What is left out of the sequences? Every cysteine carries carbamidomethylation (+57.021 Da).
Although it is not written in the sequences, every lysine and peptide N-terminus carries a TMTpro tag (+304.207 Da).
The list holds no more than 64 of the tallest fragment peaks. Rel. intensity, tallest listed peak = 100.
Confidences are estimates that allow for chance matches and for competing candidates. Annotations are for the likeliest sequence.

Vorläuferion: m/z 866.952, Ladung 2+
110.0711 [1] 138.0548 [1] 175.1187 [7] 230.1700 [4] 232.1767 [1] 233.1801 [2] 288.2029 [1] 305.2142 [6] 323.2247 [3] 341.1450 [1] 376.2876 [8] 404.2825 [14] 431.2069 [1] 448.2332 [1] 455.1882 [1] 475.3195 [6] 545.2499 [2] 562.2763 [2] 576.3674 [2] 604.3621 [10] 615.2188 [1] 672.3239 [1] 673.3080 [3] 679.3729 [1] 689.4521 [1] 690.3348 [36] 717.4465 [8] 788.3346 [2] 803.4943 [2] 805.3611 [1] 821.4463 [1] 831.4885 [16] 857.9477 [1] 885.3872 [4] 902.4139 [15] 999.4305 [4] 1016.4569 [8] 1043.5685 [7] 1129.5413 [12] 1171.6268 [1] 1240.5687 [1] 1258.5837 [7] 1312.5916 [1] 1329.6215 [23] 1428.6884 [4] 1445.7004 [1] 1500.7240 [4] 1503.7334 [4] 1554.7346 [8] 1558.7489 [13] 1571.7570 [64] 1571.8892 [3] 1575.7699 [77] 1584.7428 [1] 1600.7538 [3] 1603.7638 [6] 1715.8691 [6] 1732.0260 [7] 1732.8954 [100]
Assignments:
175.12  y1+
288.20  y2+
305.21  whole tag
341.15  internal PDQ
376.29  a1+
404.28  b1+
431.21  y3-NH3+
448.23  y3+
455.19  internal NPDQ
475.32  b2+
545.25  y4-NH3+
562.28  y4+
576.37  a3+
604.36  b3+
615.22  internal PDQNC
673.31  y5-NH3+
689.45  a4+
690.33  y5+
717.45  b4+
788.33  y6-NH3+
803.49  a5+
805.36  y6+
831.49  b5+
857.95  precursor-H2O++
885.39  y7-NH3+
902.41  y7+
999.43  y8-NH3+
1016.46  y8+
1043.57  b7+
1129.54  y9+
1171.63  b8+
1240.57  y10-H2O+
1258.58  y10+
1312.59  y11-NH3+
1329.62  y11+
1445.70  b10+
1732.90  precursor+
Peptide matches:
1) VAELNPDQNCIR (99%)
Formula: C66[13C]7H122N20[15N]2O24S; Calculated mass: 1731.8899 Da; Share of listed intensity explained: 59%; Bond coverage: 11 of 11; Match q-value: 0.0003; Order not fixed by the main ion series: none

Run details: The sample originates from Rattus norvegicus. Protease for the digest: trypsin. Data were collected on Q Exactive HF.